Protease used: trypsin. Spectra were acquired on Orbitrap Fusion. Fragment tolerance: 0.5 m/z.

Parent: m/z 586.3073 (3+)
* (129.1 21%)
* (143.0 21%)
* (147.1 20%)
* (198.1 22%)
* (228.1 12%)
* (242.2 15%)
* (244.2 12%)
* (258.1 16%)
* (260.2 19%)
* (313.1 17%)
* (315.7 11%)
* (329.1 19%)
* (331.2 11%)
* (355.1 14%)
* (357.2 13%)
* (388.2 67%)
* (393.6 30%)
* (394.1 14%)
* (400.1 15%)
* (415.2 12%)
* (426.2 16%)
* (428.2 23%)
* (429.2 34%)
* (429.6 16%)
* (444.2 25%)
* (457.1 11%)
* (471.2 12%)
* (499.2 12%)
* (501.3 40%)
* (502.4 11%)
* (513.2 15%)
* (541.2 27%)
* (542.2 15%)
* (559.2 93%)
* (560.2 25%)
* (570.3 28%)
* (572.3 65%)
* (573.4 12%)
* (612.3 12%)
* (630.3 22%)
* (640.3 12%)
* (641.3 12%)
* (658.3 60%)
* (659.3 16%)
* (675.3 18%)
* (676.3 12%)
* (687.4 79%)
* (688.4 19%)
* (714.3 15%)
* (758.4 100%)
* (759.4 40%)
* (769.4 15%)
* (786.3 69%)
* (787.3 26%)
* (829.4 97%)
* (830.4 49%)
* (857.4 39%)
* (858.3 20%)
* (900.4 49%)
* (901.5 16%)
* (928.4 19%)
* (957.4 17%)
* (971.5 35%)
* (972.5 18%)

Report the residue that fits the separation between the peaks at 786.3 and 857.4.
Gap of 71.1 observed, consistent with residue mass 71.0 for alanine (A).

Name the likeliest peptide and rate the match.
DKEADVQAAAADAIGALK (0.99)

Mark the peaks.
y1 = 147.1, y2 = 260.2, y3 = 331.2, y4 = 388.2, y5 = 501.3, y6 = 572.3, y7 = 687.4, y8 = 758.4, y9 = 829.4, y9²⁺ = 415.2, y10 = 900.4, y11 = 971.5, b2 = 244.2, b4 = 444.2, b5 = 559.2, b6 = 658.3, b7 = 786.3, b7²⁺ = 393.6, b8 = 857.4, b8²⁺ = 429.2, b9 = 928.4, b15²⁺ = 714.3, y2-H2O = 242.2, y3-H2O = 313.1, b3-H2O = 355.1, b6-H2O = 640.3, a6 = 630.3, y5 13C = 502.4, b5 13C = 560.2, y6 13C = 573.4, b6 13C = 659.3, y7 13C = 688.4, y8 13C = 759.4, b7 13C = 787.3, y9 13C = 830.4, b8 13C = 858.3, y10 13C = 901.5, y11 13C = 972.5

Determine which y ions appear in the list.
y1, y2, y3, y4, y5, y6, y7, y8, y9, y10 and y11.